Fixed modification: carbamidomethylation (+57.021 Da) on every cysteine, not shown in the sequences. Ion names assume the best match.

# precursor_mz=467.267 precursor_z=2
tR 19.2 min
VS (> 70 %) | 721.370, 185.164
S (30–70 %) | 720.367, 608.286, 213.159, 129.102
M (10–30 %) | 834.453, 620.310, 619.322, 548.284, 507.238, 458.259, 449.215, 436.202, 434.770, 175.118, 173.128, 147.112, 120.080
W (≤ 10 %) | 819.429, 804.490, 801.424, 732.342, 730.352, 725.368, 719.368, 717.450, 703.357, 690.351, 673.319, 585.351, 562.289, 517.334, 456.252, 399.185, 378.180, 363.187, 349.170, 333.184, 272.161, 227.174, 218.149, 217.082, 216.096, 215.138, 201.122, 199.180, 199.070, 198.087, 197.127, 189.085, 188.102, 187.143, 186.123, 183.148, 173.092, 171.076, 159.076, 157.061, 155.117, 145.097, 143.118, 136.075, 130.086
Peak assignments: 147.112 -> y1 +K, 349.170 -> y3 +SD, 436.202 -> y4 +S, 507.238 -> y5 +A, 608.286 -> y6 +T, 721.370 -> y7 +L, 834.453 -> y8 +L, 213.159 -> b2 +VL, 129.102 -> y1-H2O, 130.086 -> y1-NH3, 703.357 -> y7-H2O, 185.164 -> a2, 458.259 -> prec-H2O++, 145.097 -> int(TA-CO), 159.076 -> int(AS), 173.092 -> int(TA), 187.143 -> int(LT-CO), 197.127 -> int(LT-H2O), 199.180 -> int(LL-CO), 215.138 -> int(LT), 227.174 -> int(LL)
Plausible peptides:
- VLLTASSDK (confidence 0.99)
Monoisotopic mass: 932.5179 Da
Intensity explained: 59%
Backbone bonds with an ion: 7 of 8
Source protein: Elongator complex protein 2 (elpc-2, Q9NEW7)
Species: Caenorhabditis elegans
Precursor neutral mass: 932.519 Da
Order not fixed by the main ion series: S7-D8

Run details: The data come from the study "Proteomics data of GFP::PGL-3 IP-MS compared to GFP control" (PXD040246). The sample comes from Caenorhabditis elegans. Recorded for this sample: material: embryos; treatment: heat stress (26 °C); extract: GFP-Trap immunoprecipitation. Cleaved with trypsin. Setup: Orbitrap Exploris 480, HCD.